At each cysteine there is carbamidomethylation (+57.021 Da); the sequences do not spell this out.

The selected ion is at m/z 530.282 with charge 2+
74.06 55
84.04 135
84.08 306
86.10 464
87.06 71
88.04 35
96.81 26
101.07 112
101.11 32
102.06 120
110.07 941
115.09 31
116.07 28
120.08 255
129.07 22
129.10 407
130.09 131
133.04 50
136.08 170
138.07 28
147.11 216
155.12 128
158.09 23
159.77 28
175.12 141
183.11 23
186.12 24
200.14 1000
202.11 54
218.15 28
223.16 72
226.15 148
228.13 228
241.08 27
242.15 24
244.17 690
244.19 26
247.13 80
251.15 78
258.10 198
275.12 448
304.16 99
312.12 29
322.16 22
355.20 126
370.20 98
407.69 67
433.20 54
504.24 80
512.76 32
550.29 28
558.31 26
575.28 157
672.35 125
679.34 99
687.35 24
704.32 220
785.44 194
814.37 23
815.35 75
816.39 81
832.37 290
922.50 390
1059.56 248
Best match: HHLGLEEPK
Confidence: almost certain
Other contenders: nothing close
Formula: C47H74N14O14
Calculated mass: 1058.5509 Da
Intensity explained: 57%
Cleavages seen: 7 of 8
Protein: Insulin-like growth factor-binding protein 2 (IGFBP2, P18065)
Assigned peaks: 147.11: y1; 244.17: y2; 672.35: y6; 785.44: y7; 922.50: y8; 275.12: b2; 558.31: b5; 687.35: b6; 129.10: y1-H2O; 130.09: y1-NH3; 226.15: y2-H2O; 355.20: y3-H2O; 370.20: b3-H2O; 247.13: a2; 1059.56: parent; 223.16: internal HL-CO; 251.15: internal HL; 84.04: immonium E-H2O; 84.08: immonium K-NH3; 86.10: immonium L/I; 101.11: immonium K; 102.06: immonium E; 110.07: immonium H

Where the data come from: The sample originates from Homo sapiens. Recorded for this sample: material: cerebrospinal fluid. The sample was digested using trypsin. Instrument of acquisition: Q Exactive. Multiply charged fragments may be listed at their singly charged m/z, since the data were charge-deconvoluted.